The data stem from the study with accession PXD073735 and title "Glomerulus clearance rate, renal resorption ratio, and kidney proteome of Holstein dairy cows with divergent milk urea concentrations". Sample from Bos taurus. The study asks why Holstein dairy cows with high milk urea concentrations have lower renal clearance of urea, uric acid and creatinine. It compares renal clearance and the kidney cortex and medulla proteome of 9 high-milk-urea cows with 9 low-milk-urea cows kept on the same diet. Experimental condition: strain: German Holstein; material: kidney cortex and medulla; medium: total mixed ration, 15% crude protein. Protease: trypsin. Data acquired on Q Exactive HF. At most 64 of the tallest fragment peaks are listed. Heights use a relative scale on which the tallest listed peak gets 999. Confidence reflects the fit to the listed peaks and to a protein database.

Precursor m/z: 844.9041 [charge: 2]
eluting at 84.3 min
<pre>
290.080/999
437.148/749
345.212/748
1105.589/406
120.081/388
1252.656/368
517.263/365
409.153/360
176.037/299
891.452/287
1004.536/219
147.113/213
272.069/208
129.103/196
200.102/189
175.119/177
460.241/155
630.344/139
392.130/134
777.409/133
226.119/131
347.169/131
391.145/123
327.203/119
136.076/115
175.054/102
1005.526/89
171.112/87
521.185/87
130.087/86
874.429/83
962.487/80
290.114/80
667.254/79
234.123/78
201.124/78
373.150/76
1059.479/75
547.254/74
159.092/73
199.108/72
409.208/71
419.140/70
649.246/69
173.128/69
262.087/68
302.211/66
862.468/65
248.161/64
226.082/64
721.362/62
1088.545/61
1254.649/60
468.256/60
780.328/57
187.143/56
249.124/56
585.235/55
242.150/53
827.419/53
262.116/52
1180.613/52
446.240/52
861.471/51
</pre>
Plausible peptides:
- (+27.99)-M(+15.99)NFFTLNFLGDPTK 90%
PTMs: formylation on the N-terminus and oxidation on M1; Chemical formula: C78H113N17O23S; Cleavages seen: 13 of 13; Source protein: Carboxylic ester hydrolase (BREH1, F6RL89); Position in protein: 301-314; Species: Bos taurus; Neutral mass: 1687.794 Da
Peaks accounted for: immonium F 120.081, y1-18 129.103, y1-17 130.087, y1 147.113, internal-LG 171.112, b1 176.037, internal-PT 199.108, b2-64 226.082, internal-NF-28 234.123, y2 248.161, internal-FT 249.124, a2 262.087, internal-NF 262.116, b2-18 272.069, b2 290.080, y3-18 327.203, y3 345.212, b3-64 373.150, a3 409.153, b3-18 419.140, b3 437.148, y4 460.241, y5 517.263, y6 630.344, b5-18 667.254, y7 777.409, b6-18 780.328, y8-17 874.429, y8 891.452, y9 1004.536, y10 1105.589, y11 1252.656